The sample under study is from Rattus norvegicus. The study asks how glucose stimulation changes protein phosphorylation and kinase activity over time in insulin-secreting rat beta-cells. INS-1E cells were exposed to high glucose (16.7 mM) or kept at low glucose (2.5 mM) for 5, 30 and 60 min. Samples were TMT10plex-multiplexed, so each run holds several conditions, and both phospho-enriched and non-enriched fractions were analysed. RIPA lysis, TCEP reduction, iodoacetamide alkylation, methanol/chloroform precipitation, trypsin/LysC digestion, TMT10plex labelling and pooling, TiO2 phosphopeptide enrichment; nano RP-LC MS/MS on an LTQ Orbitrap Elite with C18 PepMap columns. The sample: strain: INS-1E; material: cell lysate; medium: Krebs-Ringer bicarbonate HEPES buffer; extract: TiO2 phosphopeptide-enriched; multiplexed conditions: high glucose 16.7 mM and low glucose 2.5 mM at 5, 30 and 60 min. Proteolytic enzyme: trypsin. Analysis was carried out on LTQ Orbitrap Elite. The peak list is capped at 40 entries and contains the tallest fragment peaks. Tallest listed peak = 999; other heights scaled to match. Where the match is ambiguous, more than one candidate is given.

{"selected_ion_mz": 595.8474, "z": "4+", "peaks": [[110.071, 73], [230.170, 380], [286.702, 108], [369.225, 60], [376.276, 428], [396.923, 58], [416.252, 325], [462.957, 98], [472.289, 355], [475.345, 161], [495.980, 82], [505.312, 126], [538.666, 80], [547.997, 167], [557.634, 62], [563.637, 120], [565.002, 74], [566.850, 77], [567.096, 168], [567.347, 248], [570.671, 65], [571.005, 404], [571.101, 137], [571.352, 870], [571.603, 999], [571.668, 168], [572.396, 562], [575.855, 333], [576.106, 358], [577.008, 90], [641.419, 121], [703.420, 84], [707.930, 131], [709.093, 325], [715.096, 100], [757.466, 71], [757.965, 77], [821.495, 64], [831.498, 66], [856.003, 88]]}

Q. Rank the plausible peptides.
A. [TMT6plex]-K[TMT6plex]EDK[TMT6plex]PEVQS[Phospho]PVK[TMT6plex] (99%)

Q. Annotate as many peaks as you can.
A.
  230.170 cleaved tag
  286.702 y3++
  376.276 y1
  396.923 b4+++
  416.252 b3++
  472.289 b6+++
  475.345 y2
  505.312 b7+++
  547.997 b8+++
  571.352 parent-H3PO4++++
  571.603 parent-H3PO4++++ iso1
  572.396 y3
  641.419 y4-H3PO4
  707.930 b6++
  757.466 b7++
  757.965 b7++ iso1
  821.495 b8++
  831.498 b3
  856.003 b9-H3PO4++

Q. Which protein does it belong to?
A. (E3-independent) E2 ubiquitin-conjugating enzyme (Ube2o, A0A8I6A0W6), residues 888 to 899.